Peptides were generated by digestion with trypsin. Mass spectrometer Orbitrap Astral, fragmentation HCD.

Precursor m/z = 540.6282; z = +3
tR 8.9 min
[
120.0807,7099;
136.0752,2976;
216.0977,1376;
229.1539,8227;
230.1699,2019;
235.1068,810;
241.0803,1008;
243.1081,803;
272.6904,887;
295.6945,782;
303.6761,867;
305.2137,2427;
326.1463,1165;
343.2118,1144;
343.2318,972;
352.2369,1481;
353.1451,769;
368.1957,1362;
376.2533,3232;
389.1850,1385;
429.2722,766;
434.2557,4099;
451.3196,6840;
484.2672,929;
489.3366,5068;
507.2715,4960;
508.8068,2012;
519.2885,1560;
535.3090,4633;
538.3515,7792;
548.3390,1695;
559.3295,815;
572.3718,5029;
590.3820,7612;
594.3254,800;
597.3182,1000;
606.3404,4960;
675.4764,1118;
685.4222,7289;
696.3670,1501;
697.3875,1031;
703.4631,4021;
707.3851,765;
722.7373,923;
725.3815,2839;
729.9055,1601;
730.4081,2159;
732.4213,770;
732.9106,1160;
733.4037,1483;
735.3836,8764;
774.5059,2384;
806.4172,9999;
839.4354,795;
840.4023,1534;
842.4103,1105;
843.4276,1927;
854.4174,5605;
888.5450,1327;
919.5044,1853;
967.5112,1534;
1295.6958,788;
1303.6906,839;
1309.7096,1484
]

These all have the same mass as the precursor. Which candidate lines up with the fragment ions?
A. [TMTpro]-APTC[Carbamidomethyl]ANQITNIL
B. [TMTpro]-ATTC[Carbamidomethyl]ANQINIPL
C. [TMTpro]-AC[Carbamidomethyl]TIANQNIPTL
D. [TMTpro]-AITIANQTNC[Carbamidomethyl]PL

D, peptide [TMTpro]-AITIANQTNC[Carbamidomethyl]PL.

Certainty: 99%
What each peak is: {"y2": 229.1539, "cleaved tag": 305.2137, "b1": 376.2533, "y3": 389.1850, "b2": 489.3366, "b3-H2O": 572.3718, "b3": 590.3820, "a4": 675.4764, "b4": 703.4631, "b5": 774.5059, "b6": 888.5450}